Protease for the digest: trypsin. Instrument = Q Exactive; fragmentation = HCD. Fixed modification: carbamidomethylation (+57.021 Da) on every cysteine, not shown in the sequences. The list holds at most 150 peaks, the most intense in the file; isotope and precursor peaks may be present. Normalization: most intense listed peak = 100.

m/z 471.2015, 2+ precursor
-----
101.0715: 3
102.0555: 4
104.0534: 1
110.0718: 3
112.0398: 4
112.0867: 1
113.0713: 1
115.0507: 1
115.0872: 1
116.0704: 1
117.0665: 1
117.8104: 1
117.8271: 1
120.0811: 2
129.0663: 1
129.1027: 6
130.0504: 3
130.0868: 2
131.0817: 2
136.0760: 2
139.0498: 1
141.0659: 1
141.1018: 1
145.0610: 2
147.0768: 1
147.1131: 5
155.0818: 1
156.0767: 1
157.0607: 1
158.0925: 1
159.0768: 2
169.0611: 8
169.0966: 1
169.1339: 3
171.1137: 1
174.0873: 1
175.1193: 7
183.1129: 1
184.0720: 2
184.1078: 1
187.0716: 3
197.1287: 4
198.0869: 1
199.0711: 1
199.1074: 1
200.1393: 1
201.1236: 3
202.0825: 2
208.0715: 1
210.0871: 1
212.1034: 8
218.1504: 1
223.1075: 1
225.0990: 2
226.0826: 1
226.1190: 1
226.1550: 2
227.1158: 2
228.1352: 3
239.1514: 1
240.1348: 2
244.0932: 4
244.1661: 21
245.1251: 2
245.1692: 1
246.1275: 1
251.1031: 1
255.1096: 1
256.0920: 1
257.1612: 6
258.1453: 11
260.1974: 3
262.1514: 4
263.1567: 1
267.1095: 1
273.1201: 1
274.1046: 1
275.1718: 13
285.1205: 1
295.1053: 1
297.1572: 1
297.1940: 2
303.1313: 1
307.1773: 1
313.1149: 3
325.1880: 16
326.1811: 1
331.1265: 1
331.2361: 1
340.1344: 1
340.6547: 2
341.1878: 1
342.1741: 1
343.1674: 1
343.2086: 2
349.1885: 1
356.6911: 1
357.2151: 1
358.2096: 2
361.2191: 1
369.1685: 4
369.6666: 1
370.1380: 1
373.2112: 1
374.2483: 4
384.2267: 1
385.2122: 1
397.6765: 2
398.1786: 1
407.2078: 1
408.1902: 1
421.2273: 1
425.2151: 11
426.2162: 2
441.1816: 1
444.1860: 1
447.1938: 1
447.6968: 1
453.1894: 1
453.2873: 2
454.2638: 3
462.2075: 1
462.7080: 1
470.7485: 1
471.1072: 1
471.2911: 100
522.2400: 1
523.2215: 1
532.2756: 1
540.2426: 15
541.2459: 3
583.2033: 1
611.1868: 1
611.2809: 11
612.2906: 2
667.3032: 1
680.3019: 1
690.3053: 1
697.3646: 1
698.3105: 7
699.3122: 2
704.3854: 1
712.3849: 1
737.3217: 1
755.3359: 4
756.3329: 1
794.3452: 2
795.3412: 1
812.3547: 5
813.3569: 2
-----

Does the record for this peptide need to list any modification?
Yes. The peptide carries the following: acetylation on the N-terminus.

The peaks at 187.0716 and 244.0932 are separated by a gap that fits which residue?
Observed 57.0216, residue mass 57.0215, matched to glycine (G).

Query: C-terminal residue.
That is arginine (R).

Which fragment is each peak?
y1 +R: 175.1193
y2 +S: 262.1514
y3 +Y: 425.2151
y4 +D: 540.2426
y5 +A: 611.2809
y6 +S: 698.3105
y7 +G: 755.3359
y8 +G: 812.3547
b1 +[+42.0106]-S: 130.0504
b2 +G: 187.0716
b3 +G: 244.0932
b4 +S: 331.1265
y1-NH3: 158.0925
y2-NH3: 245.1251
y3-H2O: 407.2078
y3-NH3: 408.1902
y6-H2O: 680.3019
y6-H2O++: 340.6547
y7-H2O: 737.3217
y7-H2O++: 369.1685
y8-H2O: 794.3452
y8-H2O++: 397.6765
b2-H2O: 169.0611
b3-H2O: 226.0826
b4-H2O: 313.1149
a1: 102.0555
a2: 159.0768
a4: 303.1313
int. GGS-H2O: 184.0720
int. GGS: 202.0825
int. SAD-H2O: 256.0920
int. GGSA: 273.1201
int. SAD: 274.1046
Imm-R-NH3: 112.0867
Imm-Y: 136.0760
y2-NH3 iso1: 246.1275
y2 iso1: 263.1567
y7-H2O++ iso1: 369.6666
y8-H2O++ iso1: 398.1786
y3 iso1: 426.2162
y4 iso1: 541.2459
y6 iso1: 699.3122
y7 iso1: 756.3329
y8-H2O iso1: 795.3412
y8 iso1: 813.3569

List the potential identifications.
[+42.0106]-SGGSADYSR (prob. 0.99)